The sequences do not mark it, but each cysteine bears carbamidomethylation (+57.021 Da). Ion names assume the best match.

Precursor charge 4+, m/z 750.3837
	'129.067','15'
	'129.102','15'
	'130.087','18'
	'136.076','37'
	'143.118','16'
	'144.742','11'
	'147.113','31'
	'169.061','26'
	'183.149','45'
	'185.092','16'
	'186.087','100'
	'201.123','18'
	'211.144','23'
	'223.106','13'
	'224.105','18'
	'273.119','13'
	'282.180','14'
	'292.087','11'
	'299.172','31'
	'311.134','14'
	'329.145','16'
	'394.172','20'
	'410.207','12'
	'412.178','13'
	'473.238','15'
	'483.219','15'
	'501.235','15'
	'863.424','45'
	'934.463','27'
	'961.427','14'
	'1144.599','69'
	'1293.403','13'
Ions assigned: 147.113 = y1+; 863.424 = y7+; 934.463 = y8+; 1144.599 = y10+; 186.087 = b2+; 299.172 = b3+; 129.102 = y1-H2O+; 130.087 = y1-NH3+; 169.061 = b2-NH3+; 410.207 = b4-NH3+; 183.149 = internal PL-CO; 185.092 = internal PS; 211.144 = internal PL; 273.119 = internal SNA; 282.180 = internal APL; 311.134 = internal QEA-H2O; 329.145 = internal QEA
Possible sequences:
1) GQLQGLIDSAVSNAPSGSTAPLAAW(+31.99)QEAVK - 35%
Precursor neutral mass: 2997.506 Da

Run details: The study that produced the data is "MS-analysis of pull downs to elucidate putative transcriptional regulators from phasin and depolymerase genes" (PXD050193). Sample organism: Cupriavidus necator H16. Recorded for this sample: strain: Re2058/pCB113 (derived from H16); material: promoter pull-down eluate from crude protein extract; medium: mineral salts medium with canola oil and urea; treatment: promoter DNA pull-down. The proteins underwent trypsin digestion. Acquisition was done on Q Exactive HF. Fragment peaks have been charge-reduced to 1+ wherever their charge could be determined.